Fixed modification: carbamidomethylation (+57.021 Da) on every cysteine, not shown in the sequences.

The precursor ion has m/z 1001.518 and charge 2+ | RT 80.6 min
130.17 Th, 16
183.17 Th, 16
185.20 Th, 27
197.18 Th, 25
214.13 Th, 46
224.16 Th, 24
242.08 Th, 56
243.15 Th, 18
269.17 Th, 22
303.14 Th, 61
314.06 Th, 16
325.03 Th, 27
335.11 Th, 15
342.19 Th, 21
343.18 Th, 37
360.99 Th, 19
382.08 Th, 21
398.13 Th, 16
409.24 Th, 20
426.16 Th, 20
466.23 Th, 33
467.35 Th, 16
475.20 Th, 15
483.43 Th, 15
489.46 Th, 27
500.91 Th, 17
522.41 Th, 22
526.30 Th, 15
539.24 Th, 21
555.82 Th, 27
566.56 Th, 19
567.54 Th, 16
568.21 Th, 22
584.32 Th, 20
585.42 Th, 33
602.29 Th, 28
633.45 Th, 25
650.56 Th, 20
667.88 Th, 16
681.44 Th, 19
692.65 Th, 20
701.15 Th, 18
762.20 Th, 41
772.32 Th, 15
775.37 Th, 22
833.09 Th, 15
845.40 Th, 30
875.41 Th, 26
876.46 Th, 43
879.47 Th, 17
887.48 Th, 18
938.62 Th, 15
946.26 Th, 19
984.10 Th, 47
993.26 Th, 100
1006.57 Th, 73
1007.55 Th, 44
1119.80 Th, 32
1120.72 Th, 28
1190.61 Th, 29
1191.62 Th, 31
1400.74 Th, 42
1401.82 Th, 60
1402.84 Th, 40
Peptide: QLTTGTPIALMIENTDQR
Confidence in the match: 0.98
Could also be: none in contention
Elemental formula: C84H144N24O30S | Theoretical neutral mass: 2001.0201 Da | Explained intensity: 32% | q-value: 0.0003 | Protein match: Chorismate synthase (aroC, A9W6U7) | Location: 81-98 | Species: Methylorubrum extorquens | Observed mass: 2001.021 Da | Residues the ladder does not order: Q1-L2, T4-T6, P7-I8, A9-L10, E13-D16, Q17-R18
Fragment matches: [(1006.57, "y8"), (303.14, "y2"), (242.08, "b2"), (214.13, "a2"), (1007.55, "y8+i"), (1400.74, "y12"), (762.20, "y6"), (343.18, "b3"), (1190.61, "y10"), (602.29, "b6"), (875.41, "y7"), (224.16, "b2-H2O"), (426.16, "b4-H2O"), (584.32, "b6-H2O"), (681.44, "b7-H2O")]

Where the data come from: This one is from Methylorubrum extorquens PA1. The sample: strain: PA1; material: bacterial cells. Digestion of the proteins employed trypsin. The instrument in this experiment was Orbitrap Fusion; ions were fragmented by HCD. The fragment scans are low resolution (about ±0.5 m/z).